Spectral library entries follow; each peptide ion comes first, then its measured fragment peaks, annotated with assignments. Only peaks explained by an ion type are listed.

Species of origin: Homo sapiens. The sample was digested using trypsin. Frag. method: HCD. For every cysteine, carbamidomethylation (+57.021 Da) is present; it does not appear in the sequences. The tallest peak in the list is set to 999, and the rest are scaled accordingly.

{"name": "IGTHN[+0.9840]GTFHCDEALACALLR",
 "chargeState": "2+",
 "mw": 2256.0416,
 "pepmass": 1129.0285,
 "data": {"110.07": [999, "H immonium"], "120.08": [239, "F immonium"], "158.09": [82, "y1-NH3"], "171.11": [54, "b2"], "175.12": [708, "y1"], "211.12": [123, "internal-TH-CO"], "239.11": [243, "internal-TH"], "253.09": [203, "internal-HN[+0.9840]"], "271.18": [92, "y2-NH3"], "285.13": [49, "internal-FH"], "288.20": [145, "y2"], "345.16": [52, "internal-LAC"], "354.14": [129, "internal-THN[+0.9840]"], "381.22": [355, "a4"], "391.21": [139, "b4-H2O"], "401.29": [100, "y3"], "409.22": [372, "b4"], "411.16": [207, "internal-GTHN[+0.9840]"], "472.33": [153, "y4"], "506.23": [111, "b5-H2O"], "524.25": [499, "b5"], "581.27": [96, "b6"], "632.35": [364, "y5"], "664.30": [133, "b7-H2O"], "682.31": [98, "b7"], "703.39": [450, "y6"], "714.84": [248, "y12²⁺"], "721.30": [53, "b13²⁺"], "721.80": [82, "b13²⁺ isotope"], "811.37": [104, "b8-H2O"], "813.36": [96, "b15²⁺"], "816.48": [241, "y7"], "829.39": [128, "b8"], "858.91": [86, "y15-NH3²⁺"], "867.41": [328, "y15²⁺"], "887.52": [433, "y8"], "915.92": [112, "y16-H2O²⁺"], "916.42": [142, "y16-NH3²⁺"], "924.92": [406, "y16²⁺"], "966.44": [133, "b9"], "984.46": [87, "y17-H2O²⁺"], "984.95": [125, "y17-NH3²⁺"], "993.45": [242, "y17²⁺"], "998.56": [87, "y9-H2O"], "1016.56": [654, "y9"], "1034.97": [76, "y18-H2O²⁺"], "1120.02": [314, "precursor-H2O²⁺"], "1131.59": [398, "y10"], "1274.58": [86, "y11-NH3"], "1291.61": [793, "y11"], "1428.68": [596, "y12"], "1575.74": [184, "y13"], "1576.75": [202, "y13 isotope"], "1716.77": [52, "y15-NH3"], "1733.81": [414, "y15"], "1831.80": [116, "y16-NH3"], "1848.84": [262, "y16"]}}
How sure: 0.99

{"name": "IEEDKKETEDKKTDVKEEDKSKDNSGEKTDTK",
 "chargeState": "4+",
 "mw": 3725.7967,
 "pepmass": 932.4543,
 "data": {"129.10": [95, "y1-H2O"], "147.11": [40, "y1"], "215.14": [44, "a2"], "230.15": [27, "y2-H2O"], "243.13": [93, "b2"], "248.16": [424, "y2"], "487.20": [49, "b4"], "592.33": [28, "y5"], "615.29": [26, "b5"], "655.31": [36, "y12²⁺"], "673.33": [80, "b11²⁺"], "719.36": [123, "y13²⁺"], "737.37": [152, "b12²⁺"], "743.39": [32, "b6"], "776.87": [48, "y14²⁺"], "778.39": [29, "y7"], "787.89": [29, "b13²⁺"], "794.72": [43, "y21³⁺"], "795.06": [72, "y21³⁺ isotope"], "806.73": [51, "b20³⁺"], "837.42": [233, "y22³⁺"], "841.40": [27, "y15²⁺"], "841.90": [37, "y15²⁺ isotope"], "845.41": [100, "b14²⁺"], "871.92": [98, "y30⁴⁺"], "872.17": [162, "y30⁴⁺ isotope"], "872.43": [183, "b7"], "875.76": [49, "y23³⁺"], "878.44": [98, "b22³⁺"], "894.95": [75, "b15²⁺"], "904.18": [51, "y31⁴⁺"], "904.44": [95, "y31⁴⁺ isotope"], "904.69": [86, "y31⁴⁺ 2nd isotope"], "905.92": [40, "y16²⁺"], "916.78": [81, "b23³⁺"], "927.95": [464, "precursor-H2O⁴⁺"], "928.20": [973, "precursor-NH3⁴⁺"], "928.45": [999, "precursor-NH3⁴⁺ isotope"], "952.46": [26, "y25³⁺"], "952.79": [60, "y25³⁺ isotope"], "954.80": [28, "b24³⁺"], "958.99": [28, "b16²⁺"], "959.49": [47, "b16²⁺ isotope"], "969.96": [48, "y17²⁺"], "979.47": [85, "y9"], "995.48": [52, "y26³⁺"], "1019.50": [76, "y18²⁺"], "1038.17": [82, "y27³⁺"], "1077.01": [39, "y19²⁺"], "1080.87": [73, "y28³⁺"], "1088.04": [32, "b18²⁺"], "1094.49": [71, "y10"], "1102.52": [35, "b9"], "1127.54": [120, "y20²⁺"], "1145.55": [72, "b19²⁺"], "1160.55": [332, "b30³⁺"], "1191.58": [62, "y21²⁺"], "1217.55": [125, "b10"]}}
How sure: 0.99

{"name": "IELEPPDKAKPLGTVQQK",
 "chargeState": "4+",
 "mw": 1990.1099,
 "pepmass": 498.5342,
 "data": {"101.07": [96, "Q immonium"], "102.06": [304, "E immonium"], "129.10": [676, "y1-H2O"], "130.09": [118, "y1-NH3"], "147.11": [191, "y1"], "215.14": [999, "a2"], "225.12": [130, "b2-H2O"], "243.13": [620, "b2"], "257.16": [56, "y2-H2O"], "258.14": [100, "y2-NH3"], "275.17": [72, "y2"], "310.14": [50, "internal-PPD"], "341.18": [44, "internal-PDK"], "385.22": [40, "y3-H2O"], "386.20": [48, "y3-NH3"], "435.76": [158, "y8²⁺"], "438.23": [94, "internal-PPDK"], "470.61": [56, "y13³⁺"], "502.96": [762, "y14³⁺"], "637.37": [151, "internal-PPDKAK"], "660.37": [166, "y6"], "705.41": [180, "y13²⁺"], "753.93": [509, "y14²⁺"], "773.45": [58, "y7"], "809.45": [52, "y15-H2O²⁺"], "870.50": [164, "y8"]}}
How sure: 0.99